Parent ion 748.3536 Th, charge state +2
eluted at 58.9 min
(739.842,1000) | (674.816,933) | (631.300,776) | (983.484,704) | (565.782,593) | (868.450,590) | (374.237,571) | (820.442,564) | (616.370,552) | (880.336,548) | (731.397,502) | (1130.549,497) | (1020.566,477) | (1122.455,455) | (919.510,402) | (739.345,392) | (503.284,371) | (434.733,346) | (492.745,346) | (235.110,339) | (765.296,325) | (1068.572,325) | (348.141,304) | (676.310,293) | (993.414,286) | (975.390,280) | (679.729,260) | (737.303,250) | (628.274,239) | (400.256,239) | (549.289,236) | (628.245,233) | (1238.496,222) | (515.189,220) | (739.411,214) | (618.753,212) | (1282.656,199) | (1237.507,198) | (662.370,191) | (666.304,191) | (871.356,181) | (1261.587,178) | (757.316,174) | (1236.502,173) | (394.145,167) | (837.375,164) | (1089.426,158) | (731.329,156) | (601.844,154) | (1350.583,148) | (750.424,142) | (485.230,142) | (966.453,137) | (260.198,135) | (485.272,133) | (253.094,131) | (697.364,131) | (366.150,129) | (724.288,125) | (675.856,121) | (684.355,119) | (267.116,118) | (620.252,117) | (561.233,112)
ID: FSMFN[Deamidated]HDIENLK
Match confidence: secure, 99%
PTMs: deamidation on N5 | Formula: C67H98N16O21S | Precursor mass error: +7.6 ppm | Order not shown by the fragments: L11-K12
Ion assignments: 739.842 = precursor-NH3^2; 674.816 = y11^2; 631.300 = y10^2; 983.484 = y8; 565.782 = y9^2; 868.450 = y7; 374.237 = y3; 616.370 = y5; 880.336 = b7; 731.397 = y6; 1130.549 = y9; 1122.455 = b9; 739.345 = precursor-H2O^2; 503.284 = y4; 434.733 = y7^2; 235.110 = b2; 765.296 = b6; 348.141 = b3-H2O; 993.414 = b8; 975.390 = b8-H2O; 628.245 = b5; 515.189 = int. FN[Deamidated]HD; 618.753 = b10^2; 1237.507 = b10 isotope; 666.304 = y11-NH3^2; 1261.587 = y10; 1236.502 = b10; 394.145 = int. MFN[Deamidated]; 966.453 = y8-NH3; 260.198 = y2; 485.272 = y4-H2O; 253.094 = int. N[Deamidated]H; 366.150 = b3

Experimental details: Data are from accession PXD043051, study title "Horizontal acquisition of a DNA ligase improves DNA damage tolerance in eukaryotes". In terms of species, the sample is from Adineta vaga. Sample details: material: whole animal soluble protein extract. The digestion used trypsin. Acquired on timsTOF Pro.